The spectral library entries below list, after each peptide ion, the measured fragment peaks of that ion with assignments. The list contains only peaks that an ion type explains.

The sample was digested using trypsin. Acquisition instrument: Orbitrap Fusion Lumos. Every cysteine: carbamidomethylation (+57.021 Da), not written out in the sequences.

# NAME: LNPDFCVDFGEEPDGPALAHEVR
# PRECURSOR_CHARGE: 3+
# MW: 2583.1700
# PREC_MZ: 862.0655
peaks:
> 169.097 17 (int PA)
> 175.118 54 (y1)
> 187.070 20 (int GE)
> 200.138 15 (a2)
> 211.106 28 (b2-NH3)
> 213.087 48 (int PD)
> 228.134 41 (b2)
> 274.188 24 (y2)
> 360.155 30 (int PDF)
> 403.230 18 (y3)
> 475.264 22 (y9++)
> 520.188 25 (int PDFC)
> 540.288 31 (y4)
> 572.301 23 (y11-H2O++)
> 581.306 27 (y11++)
> 611.327 58 (y5)
> 724.411 20 (y6)
> 734.279 36 (int PDFCVD)
> 892.496 32 (y8)
> 949.520 100 (y9)
> 1064.545 23 (y10)
> 1161.601 99 (y11)
> 1290.625 24 (y12)
> 1476.698 17 (y14)
END
Posterior probability: 0.99

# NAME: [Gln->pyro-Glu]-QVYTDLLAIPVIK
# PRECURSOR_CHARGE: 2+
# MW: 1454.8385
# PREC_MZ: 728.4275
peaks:
> 129.102 10 (y1-H2O)
> 130.086 5 (y1-NH3)
> 136.075 64 (immonium Y)
> 147.112 10 (y1)
> 169.133 5 (int PV-CO)
> 197.128 21 (int PV)
> 217.080 6 (int TD)
> 242.186 4 (y2-H2O)
> 260.196 21 (y2)
> 298.213 6 (int LLA)
> 310.212 16 (int IPV)
> 330.167 5 (int TDL)
> 342.201 5 (int DLL)
> 346.176 6 (a3)
> 362.134 19 (int YTD-H2O)
> 374.170 19 (b3)
> 380.145 13 (int YTD)
> 381.249 6 (int AIPV)
> 413.238 4 (int DLLA)
> 456.317 100 (y4)
> 457.207 19 (b4-H2O)
> 475.219 15 (b4)
> 569.403 18 (y5)
> 572.234 31 (b5-H2O)
> 590.244 39 (b5)
> 640.439 33 (y6)
> 703.328 22 (b6)
> 753.522 36 (y7)
> 816.410 6 (b7)
> 866.603 10 (y8)
> 981.634 10 (y9)
END
Posterior probability: 0.99

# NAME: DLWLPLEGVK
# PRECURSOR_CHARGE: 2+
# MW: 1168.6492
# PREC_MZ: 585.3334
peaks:
> 129.102 4 (y1-H2O)
> 147.113 6 (y1)
> 159.091 89 (immonium W)
> 183.149 5 (int LP-CO)
> 201.123 53 (a2)
> 211.144 6 (int LP)
> 229.118 12 (b2)
> 272.176 19 (int LW-CO)
> 286.139 2 (int EGV)
> 300.170 7 (int LW)
> 303.203 10 (y3)
> 321.695 4 (y6++)
> 340.187 6 (int PLE)
> 397.207 9 (int PLEG)
> 414.235 3 (y4-H2O)
> 415.198 13 (b3)
> 432.245 9 (y4)
> 462.763 3 (y8-NH3++)
> 496.276 10 (int PLEGV)
> 545.329 5 (y5)
> 624.369 3 (y6-H2O)
> 642.381 100 (y6)
> 737.452 2 (y7-H2O)
> 755.465 36 (y7)
> 941.543 20 (y8)
END
Posterior probability: 0.99

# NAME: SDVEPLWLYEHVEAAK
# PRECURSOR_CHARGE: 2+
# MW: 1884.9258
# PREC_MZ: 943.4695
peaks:
> 159.091 53 (immonium W)
> 183.149 62 (int PL-CO)
> 201.123 31 (y2-NH3)
> 203.066 47 (b2)
> 211.144 56 (int PL)
> 229.118 47 (int VE)
> 302.134 66 (b3)
> 397.224 51 (int PLW)
> 418.227 36 (y4)
> 430.170 25 (int YEH)
> 431.179 29 (b4)
> 510.308 32 (int PLWL)
> 517.293 22 (y5)
> 528.228 29 (b5)
> 623.313 26 (y10++)
> 654.356 62 (y6)
> 783.394 38 (y7)
> 802.412 26 (int PLWLYE)
> 929.438 21 (y8-NH3)
> 946.461 100 (y8)
> 1059.546 92 (y9)
> 1245.625 72 (y10)
> 1455.757 57 (y12)
> 1456.761 82 (y12 iso1)
END
Posterior probability: 0.99

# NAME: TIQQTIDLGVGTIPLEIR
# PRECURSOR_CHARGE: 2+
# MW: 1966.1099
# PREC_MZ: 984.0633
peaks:
> 171.112 9 (int LG)
> 175.119 19 (y1)
> 187.144 35 (a2)
> 215.139 13 (b2)
> 242.150 17 (int IQ)
> 257.124 23 (int QQ)
> 288.203 38 (y2)
> 325.188 6 (b3-H2O)
> 330.167 7 (int TID)
> 340.160 8 (int QQT-H2O)
> 343.198 15 (b3)
> 358.173 6 (int QQT)
> 454.233 6 (b4-NH3)
> 458.224 7 (int QTID)
> 471.256 8 (b4)
> 554.293 9 (b5-H2O)
> 572.306 5 (b5)
> 610.355 18 (y5-NH3)
> 627.382 89 (y5)
> 740.464 11 (y6)
> 841.510 11 (y7)
> 867.988 5 (y16-H2O++)
> 898.534 75 (y8)
> 997.602 23 (y9)
> 1054.625 100 (y10)
> 1167.707 52 (y11)
> 1282.734 54 (y12)
> 1395.816 32 (y13)
> 1496.864 28 (y14)
> 1607.907 8 (y15-NH3)
> 1624.925 11 (y15)
END
Posterior probability: 0.99

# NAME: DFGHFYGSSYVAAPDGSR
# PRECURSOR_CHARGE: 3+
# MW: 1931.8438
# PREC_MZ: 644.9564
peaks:
> 171.112 7 (int VA)
> 175.119 13 (y1)
> 235.108 5 (a2)
> 266.130 29 (y5++)
> 319.172 58 (y3)
> 429.188 6 (a4)
> 434.200 11 (y4)
> 457.183 15 (b4)
> 514.225 9 (y5-NH3)
> 531.252 86 (y5)
> 576.258 8 (a5)
> 602.289 41 (y6)
> 604.251 21 (b5)
> 673.325 100 (y7)
> 767.316 20 (b6)
> 772.391 23 (y8)
> 824.336 9 (b7)
> 893.357 9 (b8-H2O)
> 911.365 10 (b8)
> 980.386 35 (b9-H2O)
> 998.397 18 (b9)
> 1133.468 6 (a10)
> 1143.449 29 (b10-H2O)
> 1161.461 19 (b10)
END
Posterior probability: 0.99